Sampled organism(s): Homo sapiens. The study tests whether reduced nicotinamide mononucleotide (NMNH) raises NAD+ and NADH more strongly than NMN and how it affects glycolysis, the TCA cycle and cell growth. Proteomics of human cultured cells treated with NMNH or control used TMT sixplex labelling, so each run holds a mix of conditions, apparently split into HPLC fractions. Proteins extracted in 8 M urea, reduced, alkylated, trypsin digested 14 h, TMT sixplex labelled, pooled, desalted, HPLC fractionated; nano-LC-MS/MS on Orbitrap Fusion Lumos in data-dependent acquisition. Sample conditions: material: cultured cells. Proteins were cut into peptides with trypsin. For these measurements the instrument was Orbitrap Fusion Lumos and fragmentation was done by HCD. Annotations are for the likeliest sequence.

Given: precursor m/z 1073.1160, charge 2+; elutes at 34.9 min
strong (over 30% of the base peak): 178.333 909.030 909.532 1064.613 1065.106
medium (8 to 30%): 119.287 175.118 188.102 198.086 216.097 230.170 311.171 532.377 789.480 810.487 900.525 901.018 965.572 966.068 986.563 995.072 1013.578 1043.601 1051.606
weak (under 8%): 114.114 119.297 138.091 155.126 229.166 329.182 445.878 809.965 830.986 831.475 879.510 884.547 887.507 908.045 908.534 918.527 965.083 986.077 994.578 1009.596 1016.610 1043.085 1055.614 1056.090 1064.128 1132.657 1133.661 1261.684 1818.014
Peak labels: 175.118 y1; 532.377 y2; 789.480 y4; 918.527 y5; 1132.657 y7; 1261.684 y8; 809.965 y9^2; 909.030 y11^2; 965.572 y12^2; 216.097 b2; 329.182 b3; 884.547 b6; 1013.578 b7; 986.077 b13^2; 900.525 y5-H2O; 198.086 b2-H2O; 311.171 b3-H2O; 188.102 a2; 1064.128 precursor-H2O^2; 1064.613 precursor-NH3^2; 230.170 cleaved tag; 1065.106 precursor-NH3^2+i; 1133.661 y7+i
Ranking:
  NTLPTK(+229.16)ETIEQEK(+229.16)R [99%]
Chemical formula: C87[13C]8H163N23[15N]2O30 | Calculated mass: 2144.2207 Da | Precursor error: -1.5 ppm | Share of listed intensity explained: 49% | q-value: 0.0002 | Protein's organism: Homo sapiens | Neutral mass: 2144.217 Da